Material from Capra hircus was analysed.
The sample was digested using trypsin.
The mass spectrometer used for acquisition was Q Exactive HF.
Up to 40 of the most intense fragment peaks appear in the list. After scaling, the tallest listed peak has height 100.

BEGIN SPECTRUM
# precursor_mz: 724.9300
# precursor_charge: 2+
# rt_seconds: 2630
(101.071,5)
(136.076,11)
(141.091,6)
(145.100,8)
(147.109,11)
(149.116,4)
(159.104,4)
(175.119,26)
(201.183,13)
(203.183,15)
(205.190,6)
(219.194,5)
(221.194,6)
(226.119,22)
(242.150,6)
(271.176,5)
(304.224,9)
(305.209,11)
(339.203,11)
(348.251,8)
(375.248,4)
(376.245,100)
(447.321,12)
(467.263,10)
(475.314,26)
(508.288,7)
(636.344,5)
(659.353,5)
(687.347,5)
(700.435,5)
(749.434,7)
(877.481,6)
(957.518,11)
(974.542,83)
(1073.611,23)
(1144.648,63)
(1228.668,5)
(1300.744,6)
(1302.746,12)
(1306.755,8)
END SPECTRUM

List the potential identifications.
[+304.2054]-AVPQLQGYLR
Confidence: 0.99
Next best: none in contention

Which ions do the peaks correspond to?
376.245 (b1), 974.542 (y8), 1144.648 (b8-NH3), 175.119 (y1), 475.314 (b2), 1073.611 (y9), 226.119 (internal PQ), 447.321 (a2), 339.203 (internal PQL), 136.076 (imm(Y)), 957.518 (y8-NH3), 467.263 (internal PQLQ), 348.251 (a1), 749.434 (y6), 508.288 (y4), 242.150 (internal QL), 877.481 (y7), 700.435 (b4), 101.071 (imm(Q)), 687.347 (internal PQLQGY), 636.344 (y5), 271.176 (y2-NH3)